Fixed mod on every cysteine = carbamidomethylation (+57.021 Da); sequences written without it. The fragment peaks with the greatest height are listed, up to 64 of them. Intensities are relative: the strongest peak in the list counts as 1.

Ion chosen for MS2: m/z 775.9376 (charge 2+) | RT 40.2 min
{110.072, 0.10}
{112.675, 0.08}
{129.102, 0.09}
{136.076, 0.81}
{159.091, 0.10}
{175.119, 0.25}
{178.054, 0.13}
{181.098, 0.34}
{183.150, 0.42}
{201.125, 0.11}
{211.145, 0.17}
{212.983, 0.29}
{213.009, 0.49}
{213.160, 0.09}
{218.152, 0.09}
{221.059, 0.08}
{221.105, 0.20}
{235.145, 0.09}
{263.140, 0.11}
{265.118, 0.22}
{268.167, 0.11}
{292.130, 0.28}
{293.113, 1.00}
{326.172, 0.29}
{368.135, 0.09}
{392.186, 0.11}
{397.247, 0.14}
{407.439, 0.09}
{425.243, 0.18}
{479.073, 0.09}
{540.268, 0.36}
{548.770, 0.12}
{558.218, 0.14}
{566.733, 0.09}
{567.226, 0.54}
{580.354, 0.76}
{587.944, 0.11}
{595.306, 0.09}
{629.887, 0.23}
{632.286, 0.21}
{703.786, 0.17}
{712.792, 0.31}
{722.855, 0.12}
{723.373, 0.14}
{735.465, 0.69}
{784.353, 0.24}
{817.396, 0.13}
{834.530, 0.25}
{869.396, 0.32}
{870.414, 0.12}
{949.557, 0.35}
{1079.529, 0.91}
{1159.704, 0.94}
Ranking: {"YEVPIDVPVVHKR": "high"}
Modified residues: none
Precursor mass error: -0.7 ppm
Matched intensity: 48%
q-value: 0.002
Stretches of unproven order: Y1-E2, P4-I5, P8-K12
Identified fragments:
175.12	y(1)
735.47	y(6)
834.53	y(7)
949.56	y(8)
1159.70	y(10)
580.35	y(10)++
629.89	y(11)++
293.11	b(2)
392.19	b(3)
265.12	a(2)
183.15	int PI-CO
211.15	int PI
326.17	int EVP
425.24	int VPID
110.07	immonium H
136.08	immonium Y

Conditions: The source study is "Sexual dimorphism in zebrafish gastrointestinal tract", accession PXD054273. Sample from Danio rerio. Cleavage enzyme: trypsin. Instrument and fragmentation method: Q Exactive HF, HCD.